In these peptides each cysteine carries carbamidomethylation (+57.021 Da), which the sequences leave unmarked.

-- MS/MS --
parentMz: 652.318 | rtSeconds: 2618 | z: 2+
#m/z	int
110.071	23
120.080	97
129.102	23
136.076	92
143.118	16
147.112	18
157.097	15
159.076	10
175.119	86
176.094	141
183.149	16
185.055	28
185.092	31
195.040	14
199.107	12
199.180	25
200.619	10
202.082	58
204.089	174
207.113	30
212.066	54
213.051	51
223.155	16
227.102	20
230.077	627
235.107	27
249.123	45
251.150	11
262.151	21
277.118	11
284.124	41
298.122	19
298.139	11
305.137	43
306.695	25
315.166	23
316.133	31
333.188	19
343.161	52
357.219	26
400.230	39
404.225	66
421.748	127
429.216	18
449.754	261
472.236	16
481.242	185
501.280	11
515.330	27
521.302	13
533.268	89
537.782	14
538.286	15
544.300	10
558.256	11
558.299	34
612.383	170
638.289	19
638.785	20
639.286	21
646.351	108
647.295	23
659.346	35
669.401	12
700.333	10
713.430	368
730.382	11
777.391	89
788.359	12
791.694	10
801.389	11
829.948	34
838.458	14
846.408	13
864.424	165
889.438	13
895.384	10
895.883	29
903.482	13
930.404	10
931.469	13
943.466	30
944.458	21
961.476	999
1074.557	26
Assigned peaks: 175.119 y1 +R; 262.151 y2 +S; 333.188 y3 +A; 404.225 y4 +A; 533.268 y5 +E; 646.351 y6 +L; 777.391 y7 +M; 864.424 y8 +S; 961.476 y9 +P; 481.242 y9 2+; 1074.557 y10 +L; 537.782 y10 2+; 230.077 b2 +DN; 343.161 b3 +L; 846.408 y8-H2O; 943.466 y9-H2O; 944.458 y9-NH3; 472.236 y9-H2O 2+; 212.066 b2-H2O; 213.051 b2-NH3; 202.082 a2; 315.166 a3; 157.097 PS-CO internal; 159.076 AS internal; 185.092 PS internal; 298.122 PSM-H2O internal; 316.133 PSM internal; 429.216 LPSM internal; 558.256 PSMLE internal; 538.286 y10 2+ isotope
ID: DNLPSMLEAASR (very strong, 99%)
Modifications: none; Share of listed intensity explained: 55%; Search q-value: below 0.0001; Observed mass: 1302.621 Da; Stretches of unproven order: D1-N2

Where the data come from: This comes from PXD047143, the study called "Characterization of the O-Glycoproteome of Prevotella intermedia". Sample source (organism): Prevotella intermedia ATCC 25611 = DSM 20706. Enzyme used for proteolysis: trypsin. Acquisition was done on Orbitrap Fusion Lumos.